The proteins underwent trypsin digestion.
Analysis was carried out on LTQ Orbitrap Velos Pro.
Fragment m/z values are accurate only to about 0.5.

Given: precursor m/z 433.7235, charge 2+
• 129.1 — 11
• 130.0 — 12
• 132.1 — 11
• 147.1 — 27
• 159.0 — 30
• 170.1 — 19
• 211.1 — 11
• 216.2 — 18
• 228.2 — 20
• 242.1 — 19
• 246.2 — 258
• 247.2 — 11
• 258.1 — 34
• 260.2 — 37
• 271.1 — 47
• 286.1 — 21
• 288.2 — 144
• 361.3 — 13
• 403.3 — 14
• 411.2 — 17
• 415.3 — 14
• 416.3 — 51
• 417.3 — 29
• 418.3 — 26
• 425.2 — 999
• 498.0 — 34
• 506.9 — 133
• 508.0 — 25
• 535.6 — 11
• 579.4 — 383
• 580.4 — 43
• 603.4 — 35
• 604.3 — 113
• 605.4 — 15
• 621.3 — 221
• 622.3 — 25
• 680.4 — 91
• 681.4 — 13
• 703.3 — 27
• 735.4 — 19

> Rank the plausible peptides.
WTFADVK [99%]

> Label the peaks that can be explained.
147.1 y1
246.2 y2
579.4 y5
680.4 y6
288.2 b2
621.3 b5
271.1 b2-NH3
603.4 b5-H2O
604.3 b5-NH3
260.2 a2
425.2 precursor-H2O++
580.4 y5 isotope
605.4 b5-NH3 isotope
622.3 b5 isotope
681.4 y6 isotope

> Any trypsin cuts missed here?
No.